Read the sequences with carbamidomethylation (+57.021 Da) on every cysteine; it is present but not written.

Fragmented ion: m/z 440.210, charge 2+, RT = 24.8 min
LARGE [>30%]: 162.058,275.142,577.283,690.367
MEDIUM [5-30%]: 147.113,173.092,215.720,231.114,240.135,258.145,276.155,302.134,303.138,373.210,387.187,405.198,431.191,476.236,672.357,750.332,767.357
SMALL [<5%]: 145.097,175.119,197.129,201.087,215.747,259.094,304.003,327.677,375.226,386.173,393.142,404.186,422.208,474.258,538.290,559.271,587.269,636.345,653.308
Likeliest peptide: [Acetyl]-M[Oxidation]LTAEEK (prob. 0.99)
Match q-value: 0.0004
Protein: Hemoglobin subunit beta (HBB, P02070)
Location: 1-7
Species: Bos taurus
Observed mass: 878.405 Da
Annotated peaks: {"145.10": "int. TA-CO", "147.11": "y1", "162.06": "a1", "173.09": "int. TA", "201.09": "int. AE", "258.15": "y2-H2O", "259.09": "int. EE", "275.14": "a2", "276.16": "y2", "302.13": "int. TAE", "303.14": "b2", "386.17": "b3-H2O", "387.19": "y3-H2O", "404.19": "b3", "405.20": "y3", "476.24": "y4", "559.27": "y5-H2O", "577.28": "y5", "672.36": "y6-H2O", "690.37": "y6"}

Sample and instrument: The material is from Bos taurus. Conditions of this sample: material: testes parenchyma. Digested with trypsin. The instrument was Q Exactive, and the fragmentation method was HCD.